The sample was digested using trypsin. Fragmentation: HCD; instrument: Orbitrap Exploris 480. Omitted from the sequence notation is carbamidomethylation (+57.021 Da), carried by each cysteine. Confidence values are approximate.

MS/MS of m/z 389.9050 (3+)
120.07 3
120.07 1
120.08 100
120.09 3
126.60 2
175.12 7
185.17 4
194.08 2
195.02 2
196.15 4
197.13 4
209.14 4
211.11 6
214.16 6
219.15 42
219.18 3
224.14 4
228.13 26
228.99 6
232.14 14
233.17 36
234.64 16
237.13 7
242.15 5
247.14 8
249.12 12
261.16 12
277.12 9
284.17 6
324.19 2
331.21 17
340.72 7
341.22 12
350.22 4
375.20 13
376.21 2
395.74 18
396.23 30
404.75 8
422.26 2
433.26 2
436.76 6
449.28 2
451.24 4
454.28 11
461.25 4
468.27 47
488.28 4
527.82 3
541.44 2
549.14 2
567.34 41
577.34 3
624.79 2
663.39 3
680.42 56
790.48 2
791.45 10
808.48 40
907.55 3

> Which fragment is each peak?
y1+ +R 175.12
y2+ +G 232.14
y3+ +V 331.21
y4+ +H 468.27
y4++ 234.64
y5+ +V 567.34
y5++ 284.17
y6+ +L 680.42
y6++ 340.72
y7+ +Q 808.48
y7++ 404.75
y8+ +V 907.55
y8++ 454.28
y9++ +F 527.82
b2+ +IF 261.16
b4+ +VQ 488.28
y4-NH3+ 451.24
y6-NH3+ 663.39
y7-NH3+ 791.45
y7-NH3++ 396.23
a2+ 233.17
internal VH-CO 209.14
internal QL-CO 214.16
internal FV-CO 219.15
internal VQ 228.13
internal VH 237.13
internal QL 242.15
internal FV 247.14
internal VQL 341.22
internal LVH 350.22
internal FVQ 375.20
imm F 120.08

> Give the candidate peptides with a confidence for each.
- IFVQLVHVGR (confidence 0.99)

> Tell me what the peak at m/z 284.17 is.
m/z 284.17 is y5++: the last 5 residues (VHVGR), charge 2+.